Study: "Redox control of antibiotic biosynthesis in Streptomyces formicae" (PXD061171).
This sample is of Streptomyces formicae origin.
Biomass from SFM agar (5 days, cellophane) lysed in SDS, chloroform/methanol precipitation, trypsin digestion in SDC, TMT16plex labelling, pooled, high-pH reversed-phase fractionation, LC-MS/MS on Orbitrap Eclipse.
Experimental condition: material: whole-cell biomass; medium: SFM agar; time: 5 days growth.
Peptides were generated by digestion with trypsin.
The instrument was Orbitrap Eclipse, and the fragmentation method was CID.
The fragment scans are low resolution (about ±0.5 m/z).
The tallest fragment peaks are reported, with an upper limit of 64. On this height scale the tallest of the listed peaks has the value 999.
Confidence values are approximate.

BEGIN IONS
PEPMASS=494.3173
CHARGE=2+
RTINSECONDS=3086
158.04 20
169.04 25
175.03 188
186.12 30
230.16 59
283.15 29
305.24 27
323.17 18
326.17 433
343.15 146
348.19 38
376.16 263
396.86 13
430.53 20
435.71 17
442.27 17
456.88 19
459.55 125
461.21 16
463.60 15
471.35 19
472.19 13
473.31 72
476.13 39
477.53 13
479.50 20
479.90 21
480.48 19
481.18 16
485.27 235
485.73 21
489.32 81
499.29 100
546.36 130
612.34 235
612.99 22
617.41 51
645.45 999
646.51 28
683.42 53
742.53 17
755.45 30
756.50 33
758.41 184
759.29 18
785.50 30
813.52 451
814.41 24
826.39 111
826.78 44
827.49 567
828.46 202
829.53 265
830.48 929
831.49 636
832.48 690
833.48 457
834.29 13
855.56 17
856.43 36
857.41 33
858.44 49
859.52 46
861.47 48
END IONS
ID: [TMTpro]-ALGVPAR, 0.99
Chemical formula: C38[13C]7H79N11[15N]2O11
Monoisotopic mass: 986.6198 Da
Share of listed intensity explained: 40%
Backbone bonds with an ion: 5 of 6
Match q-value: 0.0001
Neutral mass: 986.620 Da
Order not shown by the fragments: P5-A6
Assignments:
ion	m/z
y1	175.03
y3	343.15
y5	499.29
y6	612.34
b1	376.16
b2	489.32
b3	546.36
b4	645.45
b6	813.52
y3-NH3	326.17
a1	348.19
a4	617.41
a6	785.50
p-H2O++	485.27
b4 iso1	646.51
b6 iso1	814.41